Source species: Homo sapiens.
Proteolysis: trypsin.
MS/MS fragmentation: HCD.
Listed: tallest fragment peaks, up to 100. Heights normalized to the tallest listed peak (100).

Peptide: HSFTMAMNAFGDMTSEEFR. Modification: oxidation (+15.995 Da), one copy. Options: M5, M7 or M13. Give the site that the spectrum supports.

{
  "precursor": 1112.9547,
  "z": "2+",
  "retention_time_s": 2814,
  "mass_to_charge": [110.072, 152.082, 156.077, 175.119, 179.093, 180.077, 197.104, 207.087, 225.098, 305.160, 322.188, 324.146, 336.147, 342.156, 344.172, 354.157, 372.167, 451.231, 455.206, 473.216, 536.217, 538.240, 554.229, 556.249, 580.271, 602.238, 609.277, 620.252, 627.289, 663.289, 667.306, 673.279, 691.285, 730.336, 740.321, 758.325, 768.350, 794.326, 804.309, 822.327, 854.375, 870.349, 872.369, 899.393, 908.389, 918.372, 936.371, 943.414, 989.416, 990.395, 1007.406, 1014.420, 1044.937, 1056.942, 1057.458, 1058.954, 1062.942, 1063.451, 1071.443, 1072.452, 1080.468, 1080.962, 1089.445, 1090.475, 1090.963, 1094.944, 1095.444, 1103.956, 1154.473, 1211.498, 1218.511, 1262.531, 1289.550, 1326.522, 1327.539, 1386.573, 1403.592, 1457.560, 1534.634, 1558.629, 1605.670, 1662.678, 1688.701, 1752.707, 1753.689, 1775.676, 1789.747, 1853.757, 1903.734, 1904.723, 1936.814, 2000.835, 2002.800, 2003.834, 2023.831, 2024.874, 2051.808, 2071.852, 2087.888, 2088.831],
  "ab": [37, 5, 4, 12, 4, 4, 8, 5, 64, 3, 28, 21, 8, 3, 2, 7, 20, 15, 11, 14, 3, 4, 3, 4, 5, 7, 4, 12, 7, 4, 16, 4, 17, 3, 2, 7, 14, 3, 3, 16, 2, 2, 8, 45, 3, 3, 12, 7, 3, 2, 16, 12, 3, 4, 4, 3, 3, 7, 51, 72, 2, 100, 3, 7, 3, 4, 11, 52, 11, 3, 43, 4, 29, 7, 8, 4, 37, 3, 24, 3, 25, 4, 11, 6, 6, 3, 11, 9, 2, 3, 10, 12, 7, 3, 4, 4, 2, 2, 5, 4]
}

It sits on M5: HSFTM[Oxidation]AMNAFGDMTSEEFR. With the modification on M5 there is a fit to b_6 at 691.285, y_13 at 1534.634 and y_14 at 1605.670; with it on M7 there is not. Agreement with y_7 at 899.393, y_9 at 1071.443 and y_10 at 1218.511 is found for M5 but not for M13.

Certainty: near certain, 99%
Peak identities:
- y_1, 175.119
- y_2, 322.188
- y_3, 451.231
- y_4, 580.271
- y_5, 667.306
- y_6, 768.350
- y_7, 899.393
- y_8, 1014.420
- y_9, 1071.443
- y_10, 1218.511
- y_11, 1289.550
- y_12, 1403.592
- y_13, 1534.634
- y_14, 1605.670
- y_15, 1752.707
- y_16, 1853.757
- y_17, 2000.835
- b_2, 225.098
- b_3, 372.167
- b_4, 473.216
- b_5, 620.252
- b_6, 691.285
- b_7, 822.327
- b_8, 936.371
- b_9, 1007.406
- b_10, 1154.473
- b_11, 1211.498
- b_12, 1326.522
- b_13, 1457.560
- b_17, 1903.734
- y_2-NH3, 305.160
- y_12-NH3, 1386.573
- y_14-H2O++, 794.326
- y_15-CH4SO, 1688.701
- y_16-CH4SO, 1789.747
- y_17-CH4SO, 1936.814
- b_2-H2O, 207.087
- b_3-H2O, 354.157
- b_4-H2O, 455.206
- b_5-CH4SO, 556.249
- b_5-H2O, 602.238
- b_6-CH4SO, 627.289
- b_6-H2O, 673.279
- b_7-CH4SO, 758.325
- b_8-CH4SO, 872.369
- b_9-CH4SO, 943.414
- b_10-CH4SO, 1090.475
- b_12-CH4SO, 1262.531
- a_2, 197.104
- a_3, 344.172
- a_6, 663.289
- parent-CH4SO++, 1080.962
- parent-H2O++, 1103.956
- H immonium, 110.072
- b_17 isotope, 1904.723